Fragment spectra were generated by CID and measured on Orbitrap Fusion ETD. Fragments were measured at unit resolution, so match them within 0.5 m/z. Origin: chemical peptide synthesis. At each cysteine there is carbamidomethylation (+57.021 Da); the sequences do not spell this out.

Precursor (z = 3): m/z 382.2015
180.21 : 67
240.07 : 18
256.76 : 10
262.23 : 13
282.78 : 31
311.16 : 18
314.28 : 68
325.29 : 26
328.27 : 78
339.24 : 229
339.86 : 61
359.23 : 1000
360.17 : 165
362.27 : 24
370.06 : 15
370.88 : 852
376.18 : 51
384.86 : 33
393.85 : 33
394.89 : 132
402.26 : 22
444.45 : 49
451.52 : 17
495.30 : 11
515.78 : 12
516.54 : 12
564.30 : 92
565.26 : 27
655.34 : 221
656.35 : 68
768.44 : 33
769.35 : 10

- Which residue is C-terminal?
  Arginine, symbol R.

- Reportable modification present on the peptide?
  The answer is no.

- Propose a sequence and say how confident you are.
  EQVRCIPSR [0.99]

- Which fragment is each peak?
  * 359.23 = y3+
* 180.21 = y3++
* 394.89 = y6++
* 444.45 = y7++
* 393.85 = b6++
* 655.34 = b5-H2O+
* 328.27 = b5-H2O++
* 768.44 = b6-H2O+
* 384.86 = b6-H2O++
* 339.24 = b3-H2O+ or y8+++
* 360.17 = y3+ iso1
* 656.35 = b5-H2O+ iso1

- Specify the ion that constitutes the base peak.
  At m/z 359.23: y3+, corresponding to the last 3 residues (PSR), charge 1+.

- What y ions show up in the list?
  y3, y6 and y7.